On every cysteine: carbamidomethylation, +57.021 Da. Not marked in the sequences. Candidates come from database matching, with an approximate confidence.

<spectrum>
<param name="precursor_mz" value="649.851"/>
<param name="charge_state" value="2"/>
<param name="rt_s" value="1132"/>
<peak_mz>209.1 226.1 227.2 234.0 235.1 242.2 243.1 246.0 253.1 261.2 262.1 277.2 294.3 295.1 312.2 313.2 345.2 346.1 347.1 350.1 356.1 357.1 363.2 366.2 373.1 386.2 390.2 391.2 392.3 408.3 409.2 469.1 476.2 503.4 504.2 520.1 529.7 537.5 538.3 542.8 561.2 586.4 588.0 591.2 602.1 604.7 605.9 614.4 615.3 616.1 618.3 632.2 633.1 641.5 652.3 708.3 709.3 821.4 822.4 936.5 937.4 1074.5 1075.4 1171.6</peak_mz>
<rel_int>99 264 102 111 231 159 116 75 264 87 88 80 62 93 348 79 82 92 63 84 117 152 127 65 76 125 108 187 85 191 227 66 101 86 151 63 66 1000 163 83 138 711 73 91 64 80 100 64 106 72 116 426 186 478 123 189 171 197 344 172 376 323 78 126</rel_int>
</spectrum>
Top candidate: KPHDLGPLEHR [95%]
Modified residues: none
Share of listed intensity explained: 27%
Cleavages seen: 5 of 10
Organism: Bacillus subtilis
Precursor neutral mass: 1297.687 Da
Residues whose order the peaks leave open: K1-P2, G6-E9, H10-R11
Interpreted peaks: [(209.1, "b2-NH3"), (226.1, "b2"), (294.3, "y2-H2O"), (295.1, "y2-NH3"), (312.2, "y2"), (345.2, "b3-H2O"), (346.1, "b3-NH3"), (363.2, "b3"), (537.5, "y9^2"), (591.2, "b5"), (708.3, "y6"), (821.4, "y7"), (936.5, "y8")]

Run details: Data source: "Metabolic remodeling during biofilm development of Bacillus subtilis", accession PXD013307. The biological material was derived from Bacillus subtilis subsp. subtilis NCIB 3610 = ATCC 6051 = DSM 10. The sample: strain: NCIB 3610; material: pellicle biofilm cells; time: 32 h. Digestion was done with trypsin. Fragmentation: HCD. Fragment tolerance: 0.5 m/z.